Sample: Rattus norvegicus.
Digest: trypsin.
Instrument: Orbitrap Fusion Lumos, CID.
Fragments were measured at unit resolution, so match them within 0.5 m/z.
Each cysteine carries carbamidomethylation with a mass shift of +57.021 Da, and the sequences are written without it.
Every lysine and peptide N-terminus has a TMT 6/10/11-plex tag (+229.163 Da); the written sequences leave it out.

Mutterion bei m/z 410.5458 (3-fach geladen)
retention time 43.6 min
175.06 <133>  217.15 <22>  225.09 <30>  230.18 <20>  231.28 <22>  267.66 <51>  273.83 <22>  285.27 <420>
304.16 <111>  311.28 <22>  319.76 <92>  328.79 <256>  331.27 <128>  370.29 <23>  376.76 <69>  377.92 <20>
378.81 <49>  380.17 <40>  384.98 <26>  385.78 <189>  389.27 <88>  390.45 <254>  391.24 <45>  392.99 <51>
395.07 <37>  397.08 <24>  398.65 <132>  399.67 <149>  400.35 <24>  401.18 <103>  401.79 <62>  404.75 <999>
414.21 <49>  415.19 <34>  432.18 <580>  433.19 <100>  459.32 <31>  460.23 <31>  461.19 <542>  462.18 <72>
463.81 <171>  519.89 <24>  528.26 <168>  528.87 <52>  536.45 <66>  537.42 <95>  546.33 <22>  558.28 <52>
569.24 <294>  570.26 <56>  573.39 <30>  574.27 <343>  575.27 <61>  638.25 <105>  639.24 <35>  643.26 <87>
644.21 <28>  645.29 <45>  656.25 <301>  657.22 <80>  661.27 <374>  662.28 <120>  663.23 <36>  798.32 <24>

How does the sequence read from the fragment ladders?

The precursor ion at m/z 410.5458 carries charge 3+, so its neutral mass is 1228.616 Da.

y series, reading in from the C-terminus, initial value water plus a proton (19.018):
y1 175.06: +156.04 = R
y2 304.16: +129.10 = E
y3 432.18: +128.02 = Q
y4 569.24: +137.06 = H
y5 656.25: +87.01 = S
MH+ - last y ion: 573.37 = unidentified residues

From a start of one proton (1.007), the b ions read from the N-terminal end:
b2 461.19: +460.18 = possibly A + C(+57.02), after taking off the terminal +229.16 (order not shown)
b3 574.27: +113.08 = L/I
b4 661.27: +87.00 = S
b5 798.32: +137.05 = H
From the last b ion to the whole peptide (MH+ - H2O): 413.29 = unidentified residues

Partial sequence: <460.18>LSHQER. L stands for leucine or isoleucine, which have the same mass.

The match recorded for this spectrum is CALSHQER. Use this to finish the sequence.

460.18 Da is [+229.1629]-C[+57.0215]A, whose residues add up to 460.231.
Peptide mass: 1228.619 Da (calculated).

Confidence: 0.99
Labelled peaks:
y1: 175.06
y4(2+): 285.27
y2: 304.16
y5-H2O(2+): 319.76
y5(2+): 328.79
b4(2+): 331.27
b5(2+): 399.67
prec-H2O(3+): 404.75
y3-H2O: 414.21
y3: 432.18
b2: 461.19
b2 isotope: 462.18
b6(2+): 463.81
b7(2+): 528.26
a3: 546.33
y4: 569.24
y4 isotope: 570.26
b3: 574.27
b3 isotope: 575.27
y5-H2O: 638.25
b4-H2O: 643.26
b4-H2O isotope: 644.21
y5: 656.25
y5 isotope: 657.22
b4: 661.27
b4 isotope: 662.28
b5: 798.32